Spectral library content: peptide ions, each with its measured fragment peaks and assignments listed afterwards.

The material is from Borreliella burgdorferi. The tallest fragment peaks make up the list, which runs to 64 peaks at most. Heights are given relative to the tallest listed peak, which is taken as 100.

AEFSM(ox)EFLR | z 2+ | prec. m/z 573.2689
84.0447	4	immonium E-H2O
84.0810	8	?
86.0967	31	immonium L/I
102.0552	20	immonium E
110.0716	5	?
120.0810	75	immonium F
129.1026	26	?
130.0865	7	?
136.0761	9	?
147.1131	12	?
155.0818	17	?
173.0924	78	a2
173.1288	4	?
175.1193	31	y1
178.2110	6	?
187.1444	24	?
201.0874	67	b2
201.1238	6	?
207.1132	12	FS-CO internal
215.1395	11	?
221.1291	4	?
227.1033	6	?
234.1453	5	?
235.1081	8	FS internal
249.1241	6	?
271.1774	4	y2-NH3
288.2037	18	y2
312.1353	5	?
335.2251	10	?
344.1826	5	?
348.1561	4	b3
356.1798	6	y5++
367.6967	6	y6-CH4SO++
399.6955	10	y6++
435.2724	22	y3
441.2303	5	y7-CH4SO++
464.2245	6	y7-H2O++
473.2296	10	y7++
496.7472	5	?
523.2599	6	?
555.2704	5	?
555.3382	12	?
564.3152	39	y4
584.3527	5	?
602.3701	5	?
647.3524	24	y5-CH4SO
700.4365	4	?
701.4387	7	?
702.4395	8	?
711.3510	32	y5
716.3731	5	?
734.3848	72	y6-CH4SO
780.3744	6	y6-H2O
798.3830	85	y6
800.5063	7	?
801.5105	8	?
863.4442	5	?
881.4529	100	y7-CH4SO
908.4395	5	?
920.5583	8	?
927.4390	4	y7-H2O
929.5516	6	?
930.5521	16	?
945.4508	74	y7
Confidence: very high

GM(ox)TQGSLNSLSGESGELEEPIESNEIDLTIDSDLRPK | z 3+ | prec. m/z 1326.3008
124.0392	21	?
183.1490	14	?
188.0375	15	?
205.0641	31	b2
244.1657	18	y2
288.1010	9	b3-H2O
305.1285	10	?
306.1120	15	b3
331.1248	10	ESN internal
340.1871	15	EPI internal
400.2667	13	y3
416.1610	10	b4-H2O
513.3518	89	y4
637.3460	9	?
645.2756	9	?
670.3069	13	PIESNE internal
673.2986	10	b7-H2O
691.3110	9	b7
715.4111	65	y6
815.4310	10	?
830.4384	69	y7
858.4440	10	y15++
858.9490	24	?
898.4194	18	?
918.3730	10	?
922.9685	16	y16++
923.4661	22	y16++ 13C
943.5234	50	y8
971.4357	11	?
987.4608	11	b10-H2O
988.4543	13	?
1019.5300	13	y18-NH3++
1028.0369	58	y18++
1028.5371	100	y18++ 13C
1044.5708	91	y9
1084.0542	10	y19-NH3++
1092.5504	12	y19++
1093.0566	22	y19++ 13C
1157.6541	63	y10
1214.1240	21	?
1272.6818	98	y11
1307.1554	18	?
1350.6705	25	?
1385.7638	35	y12
1443.7007	26	?
1478.7092	11	?
1486.7197	16	y27++
1487.2202	40	y27++ 13C
1514.8112	17	y13
1543.7539	14	?
1586.7792	11	y29++
1628.8468	14	y14
1629.8531	20	y14 13C
1635.7848	13	?
1644.2981	27	?
1700.8303	9	?
1715.8843	32	y15
1716.8832	44	y15 13C
1764.3649	13	?
1772.8689	30	?
1827.9066	10	y16-NH3
1844.9266	15	y16
1845.9291	27	y16 13C
1905.8284	9	?
Confidence: very high

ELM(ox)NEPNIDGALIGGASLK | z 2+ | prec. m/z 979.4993
129.1024	2	y1-H2O
147.1129	3	y1
198.0874	2	?
212.1032	6	PN internal
215.1392	4	a2
217.0643	2	?
226.0825	3	NE-H2O internal
243.1344	4	b2
244.0930	6	NE internal
260.1974	2	y2
262.0859	15	M(ox)N internal
280.1660	2	?
308.1608	3	?
323.1355	2	?
325.1877	5	PNI internal
327.1306	3	?
347.2295	6	y3
357.1774	3	IDGA internal
372.1594	22	b3-H2O
374.1024	3	?
390.1702	8	b3
391.1289	13	M(ox)NE internal
418.2669	3	y4
422.2040	3	?
440.2149	8	b4-CH4SO
441.1810	7	?
455.1900	2	NEPN internal
458.2080	4	?
475.2886	7	y5
486.2030	8	b4-H2O
487.1882	3	b4-NH3
504.2131	3	b4
532.3101	34	y6
551.2473	10	?
552.2435	2	?
568.2740	5	PNIDGA internal
569.2594	4	b5-CH4SO
581.2692	3	?
598.2197	3	?
615.2456	15	b5-H2O
633.2560	9	b5
645.3943	18	y7
653.3635	2	?
663.3746	3	y14++
681.3578	8	?
710.3118	2	?
758.4784	12	y8
794.4421	4	?
823.3965	4	?
829.5154	4	y9
886.5372	27	y10
936.4792	12	?
962.4618	9	?
1001.5641	29	y11
1066.5552	2	?
1114.6478	9	y12
1228.6907	6	y13
1239.6608	2	?
1307.7314	5	y14-H2O
1308.7279	7	y14-NH3
1325.7426	100	y14
1436.7762	3	y15-H2O
1454.7858	5	y15
1568.8293	6	y16
Confidence: very high

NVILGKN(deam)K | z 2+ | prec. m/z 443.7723
84.0447	3	?
84.0811	6	immonium K-NH3
86.0967	21	immonium L/I
87.0556	3	a1
88.0396	8	?
110.0716	4	?
120.0811	4	?
127.0870	6	?
129.1026	10	y1-H2O
130.0866	3	y1-NH3
136.0760	2	?
141.1026	11	?
147.1132	2	y1
169.0976	17	?
175.1194	3	?
178.2090	3	?
185.1654	3	VI-CO internal
186.1242	100	a2
199.1810	3	?
204.1348	4	?
213.1600	1	VI internal
214.1192	28	b2
215.0821	6	?
226.1192	2	?
239.0957	3	?
244.1297	2	y2-H2O
255.1460	3	?
272.1726	5	?
284.1250	12	?
301.1518	3	GKN(deam) internal
314.2200	2	?
327.2036	7	b3
329.1252	2	?
332.2303	29	?
337.2173	2	y6++
342.2044	2	?
371.2411	2	?
391.7433	2	?
397.2086	2	?
398.6915	6	?
402.2435	2	?
407.2051	14	?
429.2466	3	y4-H2O
435.2187	2	?
447.2576	20	y4
485.2839	2	?
510.2941	2	?
530.3427	2	?
542.3315	3	?
545.3309	4	?
560.3418	24	y5
569.2699	2	?
569.3427	2	?
570.3265	3	?
599.3267	5	?
628.4047	2	?
655.4156	3	?
656.3486	2	?
666.3331	3	?
673.4259	62	y6
683.4094	2	?
772.4946	2	y7
782.4789	5	?
813.4020	23	?
Confidence: very high